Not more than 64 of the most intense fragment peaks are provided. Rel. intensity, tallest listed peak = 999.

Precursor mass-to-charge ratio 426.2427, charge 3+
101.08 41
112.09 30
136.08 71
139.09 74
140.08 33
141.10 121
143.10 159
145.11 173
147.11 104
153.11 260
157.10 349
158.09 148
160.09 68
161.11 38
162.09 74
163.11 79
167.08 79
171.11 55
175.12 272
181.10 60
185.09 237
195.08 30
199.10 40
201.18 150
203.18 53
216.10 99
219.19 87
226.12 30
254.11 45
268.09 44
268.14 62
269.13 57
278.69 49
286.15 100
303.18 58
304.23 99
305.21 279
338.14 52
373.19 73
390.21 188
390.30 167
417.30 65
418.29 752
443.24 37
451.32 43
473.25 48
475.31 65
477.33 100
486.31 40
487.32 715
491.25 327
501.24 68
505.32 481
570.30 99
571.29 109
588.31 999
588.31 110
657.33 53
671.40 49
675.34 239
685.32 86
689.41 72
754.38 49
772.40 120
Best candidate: [iTRAQ8plex]-LSPSPTSQR, 99%
Elemental formula: C47[13C]7H93N16[15N]O18 | Monoisotopic mass: 1275.7090 Da | Precursor error: -2.1 ppm | Matched intensity: 67% | Cleavages seen: 8 of 8 | From protein: Prelamin-A/C (LMNA, P02545) | Taxon: Homo sapiens | Observed mass: 1275.706 Da
Labelled peaks: Imm-R-NH3 112.09, int(SP-CO) 157.10, y1+ 175.12, int(SP) 185.09, int(SQ) 216.10, y2-NH3+ 286.15, y2+ 303.18, tag ion 305.21, y3-NH3+ 373.19, y3+ 390.21, a1+ 390.30, b1+ 418.29, y4-H2O+ 473.25, a2+ 477.33, b2-H2O+ 487.32, y4+ 491.25, b2+ 505.32, y5-H2O+ 570.30, y5-NH3+ 571.29, y5+ 588.31, y6-H2O+ 657.33, b4-H2O+ 671.40, y6+ 675.34, b4+ 689.41, y7-H2O+ 754.38, y7+ 772.40

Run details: Taxon: Homo sapiens. The study examines how the proteome of the human lung adenocarcinoma cell line Calu-3 changes on SARS-CoV-2 infection. Infection was done with and without calpeptin, a cysteine protease inhibitor that acts on the viral protease Mpro and on host cathepsin L and calpain. Each sample was fractionated, apparently by cation exchange, and the fractions were analysed by LC-MS/MS. Cell lysate proteins digested and fractionated (apparently cation exchange, CEX fractions); 85 min LC gradient on a TripleTOF 5600. Experimental condition: strain: Calu-3; material: cells. The peptides come from proteins digested with trypsin. The data come from TripleTOF 5600.